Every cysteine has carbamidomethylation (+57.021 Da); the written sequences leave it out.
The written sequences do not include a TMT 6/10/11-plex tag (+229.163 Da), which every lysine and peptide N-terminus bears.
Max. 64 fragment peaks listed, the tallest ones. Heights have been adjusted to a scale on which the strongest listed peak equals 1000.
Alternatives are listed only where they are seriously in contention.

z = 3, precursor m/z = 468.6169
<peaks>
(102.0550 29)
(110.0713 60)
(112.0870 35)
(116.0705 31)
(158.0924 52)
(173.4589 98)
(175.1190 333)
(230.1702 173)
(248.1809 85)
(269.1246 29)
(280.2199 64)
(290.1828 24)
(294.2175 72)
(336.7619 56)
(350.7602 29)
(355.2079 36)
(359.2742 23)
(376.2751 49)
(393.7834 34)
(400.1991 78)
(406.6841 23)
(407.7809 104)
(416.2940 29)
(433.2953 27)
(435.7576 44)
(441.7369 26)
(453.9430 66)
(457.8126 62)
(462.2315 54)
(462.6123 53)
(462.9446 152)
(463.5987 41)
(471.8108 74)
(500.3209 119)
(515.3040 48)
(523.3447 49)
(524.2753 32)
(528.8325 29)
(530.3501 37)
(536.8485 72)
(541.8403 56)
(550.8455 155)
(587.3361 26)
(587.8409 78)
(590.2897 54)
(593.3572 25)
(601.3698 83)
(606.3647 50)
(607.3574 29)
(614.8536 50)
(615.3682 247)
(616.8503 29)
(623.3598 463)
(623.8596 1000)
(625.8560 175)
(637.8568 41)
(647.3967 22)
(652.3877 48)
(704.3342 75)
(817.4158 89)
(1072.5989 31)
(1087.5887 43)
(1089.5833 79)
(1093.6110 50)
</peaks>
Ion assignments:
mz,ion
175.12,y1
615.37,b7(2+)
230.17,intact tag
550.85,b6(2+)
462.94,p-17(3+)
500.32,b5(2+)
407.78,b3(2+)
817.42,y7
704.33,y6
471.81,b4(2+)
294.22,b1(2+)
541.84,b6-18(2+)
590.29,y5
462.23,y4
462.61,p-18(3+)
158.09,y1-17
606.36,b7-18(2+)
112.09,Imm-R-17
350.76,b2(2+)
102.06,Imm-E
Suggested sequence: KLNQGTER (confidence 0.99)
Modified residues: only the fixed ones; Molecular formula: C54[13C]8H108N16[15N]2O18; Calculated mass: 1402.8298 Da; Mass error: -0.7 ppm; Explained intensity: 36%; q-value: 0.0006; Protein match: NADPH--cytochrome P450 reductase (POR, P16435); Location: 291-298; Protein's organism: Homo sapiens; Measured neutral mass: 1402.829 Da; Residues the ladder does not order: none

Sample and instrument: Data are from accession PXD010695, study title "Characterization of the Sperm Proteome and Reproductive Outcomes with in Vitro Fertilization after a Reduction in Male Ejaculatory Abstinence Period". Taxonomy: Homo sapiens. Conditions of this sample: material: sperm from semen; clinical group: normal. Proteins were cut into peptides with trypsin. MS2 spectra: HCD, acquired on Orbitrap Fusion.